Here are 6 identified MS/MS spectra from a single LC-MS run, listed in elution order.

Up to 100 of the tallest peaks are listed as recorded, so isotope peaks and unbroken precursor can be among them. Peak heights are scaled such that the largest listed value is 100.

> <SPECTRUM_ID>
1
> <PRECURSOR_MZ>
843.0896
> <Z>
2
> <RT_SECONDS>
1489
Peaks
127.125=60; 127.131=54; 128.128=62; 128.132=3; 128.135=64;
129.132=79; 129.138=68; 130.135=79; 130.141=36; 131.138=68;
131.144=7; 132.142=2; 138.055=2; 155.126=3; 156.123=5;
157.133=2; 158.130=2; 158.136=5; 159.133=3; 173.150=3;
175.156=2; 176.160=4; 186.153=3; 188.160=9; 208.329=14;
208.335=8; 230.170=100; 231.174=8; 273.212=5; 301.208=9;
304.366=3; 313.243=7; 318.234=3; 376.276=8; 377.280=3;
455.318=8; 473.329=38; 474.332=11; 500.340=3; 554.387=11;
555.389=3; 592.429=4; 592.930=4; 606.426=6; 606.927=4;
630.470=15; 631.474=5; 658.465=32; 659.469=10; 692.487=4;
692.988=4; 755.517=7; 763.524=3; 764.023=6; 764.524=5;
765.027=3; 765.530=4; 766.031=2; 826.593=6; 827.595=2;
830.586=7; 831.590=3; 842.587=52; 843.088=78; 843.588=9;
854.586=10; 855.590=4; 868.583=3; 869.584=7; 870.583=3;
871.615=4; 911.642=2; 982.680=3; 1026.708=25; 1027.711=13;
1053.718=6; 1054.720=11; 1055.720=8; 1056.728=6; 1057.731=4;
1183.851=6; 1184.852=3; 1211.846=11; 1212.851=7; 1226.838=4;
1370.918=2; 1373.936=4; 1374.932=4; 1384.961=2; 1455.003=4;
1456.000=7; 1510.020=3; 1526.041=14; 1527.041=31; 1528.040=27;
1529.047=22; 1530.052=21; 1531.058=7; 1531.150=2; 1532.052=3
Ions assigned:
y1 +K[TMT6plex]: 376.28
y2 +P: 473.33
y3 +K[TMT6plex]: 830.59
y5 +PV: 1026.71
y6++ +K[TMT6plex]: 692.49
b1 +[TMT6plex]-A: 301.21
b2 +K[TMT6plex]: 658.47
b3 +P: 755.52
b4 +V: 854.59
b5 +K[TMT6plex]: 1211.85
b5++: 606.43
y2-H2O: 455.32
y4-H2O: 911.64
a1: 273.21
a2: 630.47
a4: 826.59
a5: 1183.85
precursor++: 842.59
internal K[TMT6plex]PV: 554.39
tag ion: 230.17
reporter ion: 127.13
reporter ion: 127.13
reporter ion: 128.13
reporter ion: 128.13
reporter ion: 128.14
reporter ion: 129.13
reporter ion: 129.14
reporter ion: 130.14
reporter ion: 130.14
reporter ion: 131.14
reporter ion: 131.14
reporter ion M+1: 132.14
tag ion M+1: 231.17
y1 M+1: 377.28
y2 M+1: 474.33
internal K[TMT6plex]PV M+1: 555.39
b5++ M+1: 606.93
a2 M+1: 631.47
b2 M+1: 659.47
y6++ M+1: 692.99
a4 M+1: 827.60
y3 M+1: 831.59
precursor++ M+1: 843.09
precursor++ M+2: 843.59
b4 M+1: 855.59
y5 M+1: 1027.71
a5 M+1: 1184.85
b5 M+1: 1212.85
Call: [TMT6plex]-AK[TMT6plex]PVK[TMT6plex]PK[TMT6plex] picked at isotope +1 - 98%
PTMs: a TMT 6/10/11-plex tag on the N-terminus, a TMT 6/10/11-plex tag on K2, a TMT 6/10/11-plex tag on K5 and a TMT 6/10/11-plex tag on K7
Calculated mass: 1683.1582 Da
Bond coverage: 6 of 6
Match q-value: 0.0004

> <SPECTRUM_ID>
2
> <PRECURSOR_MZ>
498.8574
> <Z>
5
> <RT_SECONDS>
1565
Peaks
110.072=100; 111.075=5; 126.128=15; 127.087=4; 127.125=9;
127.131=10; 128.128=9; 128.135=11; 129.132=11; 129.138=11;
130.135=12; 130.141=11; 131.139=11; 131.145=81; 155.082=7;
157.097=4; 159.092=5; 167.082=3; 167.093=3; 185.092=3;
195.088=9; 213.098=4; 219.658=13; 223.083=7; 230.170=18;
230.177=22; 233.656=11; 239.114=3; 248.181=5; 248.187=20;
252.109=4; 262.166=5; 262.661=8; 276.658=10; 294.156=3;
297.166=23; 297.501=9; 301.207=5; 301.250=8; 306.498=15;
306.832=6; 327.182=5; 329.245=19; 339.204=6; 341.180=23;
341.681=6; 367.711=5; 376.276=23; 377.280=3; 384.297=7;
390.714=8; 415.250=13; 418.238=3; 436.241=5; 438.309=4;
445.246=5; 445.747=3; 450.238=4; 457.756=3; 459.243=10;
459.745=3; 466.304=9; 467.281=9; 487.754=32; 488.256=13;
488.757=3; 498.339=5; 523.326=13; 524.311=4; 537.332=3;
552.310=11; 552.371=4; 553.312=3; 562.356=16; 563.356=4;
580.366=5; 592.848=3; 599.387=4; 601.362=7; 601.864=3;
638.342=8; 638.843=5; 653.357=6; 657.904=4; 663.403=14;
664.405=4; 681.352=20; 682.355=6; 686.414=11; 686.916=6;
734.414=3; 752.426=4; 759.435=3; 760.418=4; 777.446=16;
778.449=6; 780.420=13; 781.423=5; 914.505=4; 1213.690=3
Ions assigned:
y1 +K[TMT6plex]: 376.28
y2 +W: 562.36
y3 +T: 663.40
y4 +N: 777.45
y5 +H: 914.51
y5++: 457.76
b2 +[TMT6plex]-GQ: 415.25
b3 +H: 552.31
b3++: 276.66
b4 +E: 681.35
b4++: 341.18
b5 +V: 780.42
b5++: 390.71
b6++ +H: 459.24
b6+++: 306.50
b7++ +G: 487.75
y4-H2O: 759.44
y4-NH3: 760.42
b6-H2O++: 450.24
a3: 524.31
a4: 653.36
a5: 752.43
internal PS-CO: 157.10
internal PS-H2O: 167.08
internal HG-CO: 167.09
internal PS: 185.09
internal HG: 195.09
internal TH: 239.11
internal HN: 252.11
internal VHG: 294.16
imm H: 110.07
imm W: 159.09
tag ion: 230.17
reporter ion: 126.13
reporter ion: 127.13
reporter ion: 127.13
reporter ion: 128.13
reporter ion: 128.14
reporter ion: 129.13
reporter ion: 129.14
reporter ion: 130.14
reporter ion: 130.14
reporter ion: 131.14
reporter ion: 131.15
imm H M+1: 111.08
b6+++ M+1: 306.83
b4++ M+1: 341.68
y1 M+1: 377.28
b6++ M+1: 459.75
b7++ M+1: 488.26
b7++ M+2: 488.76
b3 M+1: 553.31
y2 M+1: 563.36
y3 M+1: 664.41
b4 M+1: 682.36
y4 M+1: 778.45
b5 M+1: 781.42
Call: [TMT6plex]-GQHEVHGMPSANTHNTWK[TMT6plex] picked at isotope +1 - 99%
PTMs: a TMT 6/10/11-plex tag on the N-terminus and a TMT 6/10/11-plex tag on K18
Calculated mass: 2488.2436 Da
Bond coverage: 11 of 17
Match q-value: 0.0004

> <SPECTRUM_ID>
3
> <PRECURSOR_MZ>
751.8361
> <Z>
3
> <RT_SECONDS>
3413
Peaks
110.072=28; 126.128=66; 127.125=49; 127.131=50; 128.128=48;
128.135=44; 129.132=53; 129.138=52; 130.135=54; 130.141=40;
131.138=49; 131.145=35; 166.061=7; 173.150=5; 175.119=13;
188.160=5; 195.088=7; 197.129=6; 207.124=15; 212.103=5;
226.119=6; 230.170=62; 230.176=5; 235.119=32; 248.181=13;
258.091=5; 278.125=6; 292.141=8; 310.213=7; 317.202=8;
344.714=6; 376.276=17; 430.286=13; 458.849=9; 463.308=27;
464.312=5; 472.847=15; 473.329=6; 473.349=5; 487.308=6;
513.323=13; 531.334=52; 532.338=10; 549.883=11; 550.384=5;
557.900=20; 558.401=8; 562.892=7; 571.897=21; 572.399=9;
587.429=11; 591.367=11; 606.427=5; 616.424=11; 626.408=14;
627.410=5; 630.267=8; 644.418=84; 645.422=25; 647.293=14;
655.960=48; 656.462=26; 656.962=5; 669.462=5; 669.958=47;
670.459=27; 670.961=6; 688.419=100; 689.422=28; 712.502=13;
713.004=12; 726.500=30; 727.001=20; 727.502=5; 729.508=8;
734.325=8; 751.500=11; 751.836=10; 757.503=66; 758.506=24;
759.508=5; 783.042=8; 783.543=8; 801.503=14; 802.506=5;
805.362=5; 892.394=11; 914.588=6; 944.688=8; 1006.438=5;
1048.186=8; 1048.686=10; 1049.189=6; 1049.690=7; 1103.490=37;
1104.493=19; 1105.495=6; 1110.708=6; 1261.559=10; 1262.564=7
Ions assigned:
y1 +K[TMT6plex]: 376.28
y2 +S: 463.31
y3 +Q: 591.37
y4 +P: 688.42
y4++: 344.71
y5 +L: 801.50
y6 +L: 914.59
y8 +PV: 1110.71
b1 +[TMT6plex]-K[TMT6plex]: 587.43
b2 +K[TMT6plex]: 944.69
b2++: 472.85
b4++ +PT: 571.90
b6++ +PV: 669.96
b7++ +L: 726.50
b8++ +L: 783.04
b4-H2O++: 562.89
precursor+++: 751.50
internal PVL: 310.21
tag ion: 230.17
reporter ion: 126.13
reporter ion: 127.13
reporter ion: 127.13
reporter ion: 128.13
reporter ion: 128.14
reporter ion: 129.13
reporter ion: 129.14
reporter ion: 130.14
reporter ion: 130.14
reporter ion: 131.14
reporter ion: 131.15
y2 M+1: 464.31
b2++ M+1: 473.35
b4++ M+1: 572.40
b6++ M+1: 670.46
b6++ M+2: 670.96
y4 M+1: 689.42
b7++ M+1: 727.00
b7++ M+2: 727.50
precursor+++ M+1: 751.84
b8++ M+1: 783.54
y5 M+1: 802.51
Call: [TMT6plex]-K[TMT6plex]K[TMT6plex]PTPVLLPQSK[TMT6plex] picked at isotope +1 - 99%
PTMs: a TMT 6/10/11-plex tag on the N-terminus, a TMT 6/10/11-plex tag on K1, a TMT 6/10/11-plex tag on K2 and a TMT 6/10/11-plex tag on K12
Calculated mass: 2251.4803 Da
Bond coverage: 9 of 11
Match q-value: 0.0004

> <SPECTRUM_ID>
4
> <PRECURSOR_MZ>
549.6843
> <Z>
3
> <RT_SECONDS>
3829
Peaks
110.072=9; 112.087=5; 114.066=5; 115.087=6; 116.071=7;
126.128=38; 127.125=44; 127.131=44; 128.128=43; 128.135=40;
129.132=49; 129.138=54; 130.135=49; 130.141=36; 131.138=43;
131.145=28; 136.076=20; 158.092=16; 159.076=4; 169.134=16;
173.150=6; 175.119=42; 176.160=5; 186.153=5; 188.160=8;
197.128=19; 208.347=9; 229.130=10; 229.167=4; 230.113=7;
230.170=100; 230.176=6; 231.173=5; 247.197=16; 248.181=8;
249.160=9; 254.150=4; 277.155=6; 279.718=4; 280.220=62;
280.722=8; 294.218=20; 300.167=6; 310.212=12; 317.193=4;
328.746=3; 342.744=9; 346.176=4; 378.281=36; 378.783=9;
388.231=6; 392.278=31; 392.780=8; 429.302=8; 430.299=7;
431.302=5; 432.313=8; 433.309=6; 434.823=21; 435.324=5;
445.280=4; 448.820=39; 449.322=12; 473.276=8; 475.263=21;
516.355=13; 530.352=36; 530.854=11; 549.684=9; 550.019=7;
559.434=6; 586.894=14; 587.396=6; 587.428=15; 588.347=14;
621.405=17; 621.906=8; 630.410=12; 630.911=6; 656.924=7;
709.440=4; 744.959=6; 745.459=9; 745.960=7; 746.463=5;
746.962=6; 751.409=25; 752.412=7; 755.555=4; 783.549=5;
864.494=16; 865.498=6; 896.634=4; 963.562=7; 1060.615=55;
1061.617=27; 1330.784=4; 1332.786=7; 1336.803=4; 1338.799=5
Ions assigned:
y1 +R: 175.12
y3 +AA: 317.19
y4 +A: 388.23
y5 +S: 475.26
y6 +L: 588.35
y7 +Y: 751.41
y8 +I: 864.49
y9 +V: 963.56
y10 +P: 1060.62
b1 +[TMT6plex]-K[TMT6plex]: 587.43
b1++: 294.22
b2++ +P: 342.74
b3 +V: 783.55
b3++: 392.28
b4 +I: 896.63
b4++: 448.82
b5++ +Y: 530.35
b6++ +L: 586.89
b7++ +S: 630.41
y1-NH3: 158.09
y2-NH3: 229.13
y3-NH3: 300.17
y9-H2O++: 473.28
b7-H2O++: 621.41
b8-H2O++: 656.92
a1: 559.43
a3: 755.56
precursor+++: 549.68
internal SA: 159.08
internal PV-CO: 169.13
internal PV: 197.13
internal SAA: 230.11
internal IY-CO: 249.16
internal IY: 277.16
internal PVI: 310.21
imm R-NH3: 112.09
imm Y: 136.08
tag ion: 230.17
reporter ion: 126.13
reporter ion: 127.13
reporter ion: 127.13
reporter ion: 128.13
reporter ion: 128.14
reporter ion: 129.13
reporter ion: 129.14
reporter ion: 130.14
reporter ion: 130.14
reporter ion: 131.14
reporter ion: 131.15
tag ion M+1: 231.17
b3++ M+1: 392.78
b4++ M+1: 449.32
b5++ M+1: 530.85
precursor+++ M+1: 550.02
b6++ M+1: 587.40
b7-H2O++ M+1: 621.91
b7++ M+1: 630.91
y7 M+1: 752.41
y8 M+1: 865.50
y10 M+1: 1061.62
Call: [TMT6plex]-K[TMT6plex]PVIYLSAAAR - 99%
PTMs: a TMT 6/10/11-plex tag on the N-terminus and a TMT 6/10/11-plex tag on K1
Calculated mass: 1646.0285 Da
Bond coverage: 9 of 10
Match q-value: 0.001

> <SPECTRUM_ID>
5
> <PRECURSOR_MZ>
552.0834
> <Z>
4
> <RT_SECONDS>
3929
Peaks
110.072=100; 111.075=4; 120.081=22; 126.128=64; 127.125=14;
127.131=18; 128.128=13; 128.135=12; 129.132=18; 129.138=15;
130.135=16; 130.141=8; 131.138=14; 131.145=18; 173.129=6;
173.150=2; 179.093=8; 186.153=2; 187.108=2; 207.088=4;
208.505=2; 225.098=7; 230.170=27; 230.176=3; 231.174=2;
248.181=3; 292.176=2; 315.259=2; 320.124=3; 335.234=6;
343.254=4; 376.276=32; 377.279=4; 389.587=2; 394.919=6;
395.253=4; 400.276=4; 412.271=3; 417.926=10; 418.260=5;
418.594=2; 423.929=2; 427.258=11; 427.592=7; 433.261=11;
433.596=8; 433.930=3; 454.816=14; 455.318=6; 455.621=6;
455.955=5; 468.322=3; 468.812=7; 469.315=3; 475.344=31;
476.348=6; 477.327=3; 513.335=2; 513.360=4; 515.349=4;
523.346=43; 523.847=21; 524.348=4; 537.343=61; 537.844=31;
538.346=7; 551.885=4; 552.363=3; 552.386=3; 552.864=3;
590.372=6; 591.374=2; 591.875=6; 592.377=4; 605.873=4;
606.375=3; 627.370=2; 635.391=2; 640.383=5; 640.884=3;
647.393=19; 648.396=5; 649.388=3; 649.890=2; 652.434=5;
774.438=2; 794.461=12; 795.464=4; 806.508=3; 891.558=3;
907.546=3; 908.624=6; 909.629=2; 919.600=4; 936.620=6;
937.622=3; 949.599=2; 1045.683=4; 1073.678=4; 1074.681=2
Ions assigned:
y1 +K[TMT6plex]: 376.28
y2 +V: 475.34
y3 +D: 590.37
y4 +G: 647.39
y5 +F: 794.46
y6 +L: 907.55
b1 +[TMT6plex]-L: 343.25
b2 +G: 400.28
b3 +L: 513.36
b4++ +R: 335.23
b6++ +PG: 412.27
b7 +I: 936.62
b7++: 468.81
b8 +H: 1073.68
b8++: 537.34
b9++ +H: 605.87
b10++ +S: 649.39
b10+++: 433.26
b4-NH3: 652.43
b6-NH3: 806.51
b7-NH3: 919.60
b10-H2O++: 640.38
a1: 315.26
a7: 908.62
a8: 1045.68
internal HS-H2O: 207.09
internal HS: 225.10
internal FGD: 320.12
imm H: 110.07
imm F: 120.08
tag ion: 230.17
reporter ion: 126.13
reporter ion: 127.13
reporter ion: 127.13
reporter ion: 128.13
reporter ion: 128.14
reporter ion: 129.13
reporter ion: 129.14
reporter ion: 130.14
reporter ion: 130.14
reporter ion: 131.14
reporter ion: 131.15
imm H M+1: 111.08
tag ion M+1: 231.17
y1 M+1: 377.28
b10+++ M+1: 433.60
b10+++ M+2: 433.93
b7++ M+1: 469.32
y2 M+1: 476.35
b8++ M+1: 537.84
b8++ M+2: 538.35
y3 M+1: 591.37
b9++ M+1: 606.38
b10-H2O++ M+1: 640.88
y4 M+1: 648.40
b10++ M+1: 649.89
y5 M+1: 795.46
a7 M+1: 909.63
b7 M+1: 937.62
b8 M+1: 1074.68
Call: [TMT6plex]-LGLRPGIHHSLFGDVK[TMT6plex] picked at isotope +1 - 99%
PTMs: a TMT 6/10/11-plex tag on the N-terminus and a TMT 6/10/11-plex tag on K16
Calculated mass: 2203.2995 Da
Bond coverage: 14 of 15
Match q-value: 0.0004

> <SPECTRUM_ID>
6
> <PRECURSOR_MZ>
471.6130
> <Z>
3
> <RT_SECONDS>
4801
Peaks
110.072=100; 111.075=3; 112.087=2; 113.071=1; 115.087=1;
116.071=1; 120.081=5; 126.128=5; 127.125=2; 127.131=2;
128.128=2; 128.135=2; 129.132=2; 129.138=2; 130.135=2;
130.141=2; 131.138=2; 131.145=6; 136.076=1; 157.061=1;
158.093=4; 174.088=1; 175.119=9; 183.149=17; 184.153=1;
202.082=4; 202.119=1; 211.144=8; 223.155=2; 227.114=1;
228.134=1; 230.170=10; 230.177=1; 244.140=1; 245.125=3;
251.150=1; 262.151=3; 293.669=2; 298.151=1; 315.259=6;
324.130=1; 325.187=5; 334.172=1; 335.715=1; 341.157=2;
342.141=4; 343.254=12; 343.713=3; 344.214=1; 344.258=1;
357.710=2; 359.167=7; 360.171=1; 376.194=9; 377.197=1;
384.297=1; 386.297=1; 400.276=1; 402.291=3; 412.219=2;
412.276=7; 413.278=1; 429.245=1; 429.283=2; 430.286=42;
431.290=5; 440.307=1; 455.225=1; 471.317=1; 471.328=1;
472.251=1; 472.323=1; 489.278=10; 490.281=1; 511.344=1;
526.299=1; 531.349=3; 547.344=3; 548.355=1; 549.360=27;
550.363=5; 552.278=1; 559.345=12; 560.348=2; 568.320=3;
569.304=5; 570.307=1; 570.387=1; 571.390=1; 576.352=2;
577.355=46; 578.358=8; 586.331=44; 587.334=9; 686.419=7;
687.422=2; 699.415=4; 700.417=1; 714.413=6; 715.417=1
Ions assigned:
y1 +R: 175.12
y2 +S: 262.15
y3 +N: 376.19
y4 +I: 489.28
y5 +P: 586.33
y5++: 293.67
y6 +L: 699.42
b1 +[TMT6plex]-I: 343.25
b2 +S: 430.29
b3 +F: 577.36
b4 +H: 714.41
b4++: 357.71
y1-NH3: 158.09
y2-H2O: 244.14
y2-NH3: 245.13
y3-NH3: 359.17
y5-H2O: 568.32
y5-NH3: 569.30
b2-H2O: 412.28
b3-H2O: 559.35
a1: 315.26
a2: 402.29
a3: 549.36
a4: 686.42
internal NS-CO: 174.09
internal LP-CO: 183.15
internal NS: 202.08
internal LP: 211.14
internal HL-CO: 223.16
internal IN: 228.13
internal HL: 251.15
internal PIN: 325.19
internal PINS: 412.22
imm H: 110.07
imm R-NH3: 112.09
imm F: 120.08
tag ion: 230.17
reporter ion: 126.13
reporter ion: 127.13
reporter ion: 127.13
reporter ion: 128.13
reporter ion: 128.14
reporter ion: 129.13
reporter ion: 129.14
reporter ion: 130.14
reporter ion: 130.14
reporter ion: 131.14
reporter ion: 131.15
imm H M+1: 111.08
internal LP-CO M+1: 184.15
b1 M+1: 344.26
y3-NH3 M+1: 360.17
y3 M+1: 377.20
b2-H2O M+1: 413.28
b2 M+1: 431.29
y4 M+1: 490.28
a3 M+1: 550.36
b3-H2O M+1: 560.35
y5-NH3 M+1: 570.31
b3 M+1: 578.36
y5 M+1: 587.33
a4 M+1: 687.42
y6 M+1: 700.42
b4 M+1: 715.42
Call: [TMT6plex]-ISFHLPINSR - 99%
PTMs: a TMT 6/10/11-plex tag on the N-terminus
Calculated mass: 1411.8139 Da
Bond coverage: 9 of 9
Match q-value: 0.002

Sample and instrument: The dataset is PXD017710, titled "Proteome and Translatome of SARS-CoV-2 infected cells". Species of origin: Homo sapiens. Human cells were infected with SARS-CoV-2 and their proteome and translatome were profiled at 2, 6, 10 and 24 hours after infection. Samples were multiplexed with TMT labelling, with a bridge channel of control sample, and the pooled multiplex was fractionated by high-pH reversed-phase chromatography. Protease: trypsin. Precursors were fragmented using HCD; instrument: Q Exactive HF.